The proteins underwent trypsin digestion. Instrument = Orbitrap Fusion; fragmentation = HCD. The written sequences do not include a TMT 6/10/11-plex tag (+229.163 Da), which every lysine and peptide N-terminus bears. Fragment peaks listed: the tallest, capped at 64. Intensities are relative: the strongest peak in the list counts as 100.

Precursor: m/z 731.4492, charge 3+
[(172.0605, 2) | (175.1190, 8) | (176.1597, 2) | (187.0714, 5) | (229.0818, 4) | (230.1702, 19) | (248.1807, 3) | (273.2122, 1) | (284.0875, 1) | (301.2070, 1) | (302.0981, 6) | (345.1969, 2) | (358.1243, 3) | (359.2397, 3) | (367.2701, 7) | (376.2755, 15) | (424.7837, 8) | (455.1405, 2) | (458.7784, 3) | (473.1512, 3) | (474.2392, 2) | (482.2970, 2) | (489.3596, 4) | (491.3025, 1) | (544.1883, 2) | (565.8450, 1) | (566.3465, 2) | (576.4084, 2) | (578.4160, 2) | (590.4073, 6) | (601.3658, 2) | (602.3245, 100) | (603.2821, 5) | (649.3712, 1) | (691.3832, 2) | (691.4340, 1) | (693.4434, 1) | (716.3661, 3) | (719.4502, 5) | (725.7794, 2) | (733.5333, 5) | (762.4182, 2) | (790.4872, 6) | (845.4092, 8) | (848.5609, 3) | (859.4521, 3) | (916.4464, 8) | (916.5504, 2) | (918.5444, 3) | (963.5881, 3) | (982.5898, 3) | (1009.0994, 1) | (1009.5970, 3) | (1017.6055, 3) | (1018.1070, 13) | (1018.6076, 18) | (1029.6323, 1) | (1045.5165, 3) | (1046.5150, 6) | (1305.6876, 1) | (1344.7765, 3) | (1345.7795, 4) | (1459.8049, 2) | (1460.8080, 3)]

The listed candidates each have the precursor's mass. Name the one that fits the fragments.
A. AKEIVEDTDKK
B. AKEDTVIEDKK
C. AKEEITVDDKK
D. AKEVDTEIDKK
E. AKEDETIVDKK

AKEEITVDDKK (C). How many b and y ions match? 8 for A, 8 for B, 14 for C, 8 for D and 8 for E.

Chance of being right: 99%
Fragment matches: 230.17 cleaved tag; 273.21 a1; 301.21 b1; 367.27 y2^2; 376.28 y1; 424.78 y3^2; 458.78 b4^2; 482.30 y4^2; 565.85 b6^2; 566.35 b6^2 isotope; 725.78 parent-NH3^3; 733.53 y2; 848.56 y3; 916.55 b4; 963.59 y4; 1029.63 b5; 1344.78 b8; 1345.78 b8 isotope; 1459.80 b9; 1460.81 b9 isotope